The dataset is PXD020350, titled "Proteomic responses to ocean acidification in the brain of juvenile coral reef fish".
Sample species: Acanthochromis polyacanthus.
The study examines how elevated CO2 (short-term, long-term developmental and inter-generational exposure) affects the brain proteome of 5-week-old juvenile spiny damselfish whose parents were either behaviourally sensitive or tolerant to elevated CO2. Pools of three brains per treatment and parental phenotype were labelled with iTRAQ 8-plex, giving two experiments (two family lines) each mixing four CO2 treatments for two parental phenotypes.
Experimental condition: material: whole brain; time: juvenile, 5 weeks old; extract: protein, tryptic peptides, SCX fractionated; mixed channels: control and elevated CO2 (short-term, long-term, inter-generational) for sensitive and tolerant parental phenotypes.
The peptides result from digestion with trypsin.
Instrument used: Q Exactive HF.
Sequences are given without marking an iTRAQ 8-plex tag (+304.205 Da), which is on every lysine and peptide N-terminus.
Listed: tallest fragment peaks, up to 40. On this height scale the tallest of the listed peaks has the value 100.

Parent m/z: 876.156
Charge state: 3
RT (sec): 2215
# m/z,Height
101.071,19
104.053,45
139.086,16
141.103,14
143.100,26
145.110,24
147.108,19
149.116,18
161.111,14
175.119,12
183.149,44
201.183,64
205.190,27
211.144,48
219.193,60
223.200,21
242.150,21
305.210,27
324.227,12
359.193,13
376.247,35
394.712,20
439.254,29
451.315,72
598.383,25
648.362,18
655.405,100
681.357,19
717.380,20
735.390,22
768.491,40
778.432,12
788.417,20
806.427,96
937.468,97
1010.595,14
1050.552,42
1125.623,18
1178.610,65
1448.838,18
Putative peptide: AGGSASAMLQPLLDNQIGFK, 0.99
Formula: C102[13C]14H192N30[15N]2O34S | Monoisotopic mass: 2625.4410 Da | Matched intensity: 74% | Bonds covered: 13 of 19 | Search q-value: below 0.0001 | Measured neutral mass: 2625.446 Da
Peak labels:
m/z 451.315: y1 +K
m/z 598.383: y2 +F
m/z 655.405: y3 +G
m/z 768.491: y4 +I
m/z 1010.595: y6 +NQ
m/z 1125.623: y7 +D
m/z 1448.838: y10 +PLL
m/z 376.247: b1 +A
m/z 648.362: b5
m/z 735.390: b6 +S
m/z 806.427: b7 +A
m/z 937.468: b8 +M
m/z 1050.552: b9 +L
m/z 1178.610: b10 +Q
m/z 717.380: b6-H2O
m/z 788.417: b7-H2O
m/z 778.432: a7
m/z 183.149: int PL-CO
m/z 211.144: int PL
m/z 242.150: int LQ
m/z 324.227: int PLL
m/z 439.254: int PLLD
m/z 681.357: int PLLDNQ
m/z 101.071: imm Q
m/z 104.053: imm M
m/z 305.210: intact tag